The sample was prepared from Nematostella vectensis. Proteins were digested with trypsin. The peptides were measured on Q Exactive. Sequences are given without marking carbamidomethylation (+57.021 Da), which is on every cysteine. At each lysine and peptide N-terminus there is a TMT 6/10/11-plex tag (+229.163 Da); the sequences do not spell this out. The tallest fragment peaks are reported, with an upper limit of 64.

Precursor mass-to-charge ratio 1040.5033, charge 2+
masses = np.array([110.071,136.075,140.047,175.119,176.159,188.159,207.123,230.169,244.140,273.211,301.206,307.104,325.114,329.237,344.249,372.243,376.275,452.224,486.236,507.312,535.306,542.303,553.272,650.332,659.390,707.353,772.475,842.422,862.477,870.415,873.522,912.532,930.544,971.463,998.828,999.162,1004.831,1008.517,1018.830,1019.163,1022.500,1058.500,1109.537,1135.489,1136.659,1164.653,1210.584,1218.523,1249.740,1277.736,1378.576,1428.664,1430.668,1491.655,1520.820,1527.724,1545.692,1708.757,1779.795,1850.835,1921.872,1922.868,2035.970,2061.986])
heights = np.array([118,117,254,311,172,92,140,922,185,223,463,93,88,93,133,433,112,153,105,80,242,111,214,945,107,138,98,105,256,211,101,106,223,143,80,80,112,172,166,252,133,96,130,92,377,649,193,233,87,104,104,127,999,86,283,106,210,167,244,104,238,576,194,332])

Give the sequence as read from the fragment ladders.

The 2+ precursor ion, m/z 1040.5033, has neutral mass 2078.992 Da.

y ions read from the C-terminal end; the starting point is water plus a proton (19.018):
y1 175.119: +156.101 = R
y? 452.224: +277.105 = maybe N + Y; order not shown
y? 553.272: +101.048 = T
y? 862.477: +309.205 = a gap of unknown composition
y? 1022.500: +160.023 = C(+57.02)
y? 1109.537: +87.037 = S
y? 1210.584: +101.047 = T
y? 1430.668: +220.084 = maybe G + Y; order not shown
y? 1545.692: +115.024 = D
y? 1708.757: +163.065 = Y
y? 1779.795: +71.038 = A
Step from the last y ion to MH+: 300.20 = A with the terminal +229.16

Take a proton (1.007) as the start and read the b series from the N-terminus:
b1 301.206: +300.199 = A with the terminal +229.16
b2 372.243: +71.037 = A
b3 535.306: +163.063 = Y
b4 650.332: +115.026 = D
b5 707.353: +57.021 = G
b6 870.415: +163.062 = Y
b7 971.463: +101.048 = T
b8 1058.500: +87.037 = S
b9 1218.523: +160.023 = C(+57.02)
b11 1428.664: +210.141 = maybe L/I + P; order not shown
b12 1527.724: +99.060 = V

Together the steps give AAYDGYTSC{210.141}VT{277.105}R, with each open stretch written as its mass.

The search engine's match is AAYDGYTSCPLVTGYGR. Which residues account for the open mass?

The gap of 210.141 is PL, calculated 210.137.
The gap of 277.105 is GYG, calculated 277.106.
The whole peptide comes to 2078.993 Da, against 2078.992 measured.

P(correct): 99%
What each peak is:
1430.668 y13+
650.332 b4+
230.169 intact tag
301.206 b1+
372.243 b2+
175.119 y1+
862.477 y8+
1779.795 y16+
535.306 b3+
1218.523 b9+
273.211 a1+
553.272 y5+
870.415 b6+
1545.692 y14+
1210.584 y11+
1708.757 y15+
452.224 y4+
971.463 b7+
707.353 b5+
1022.500 y9+
344.249 a2+
1109.537 y10+
1428.664 b11+
136.075 Imm-Y
1527.724 b12+
842.422 a6+
1058.500 b8+
507.312 a3+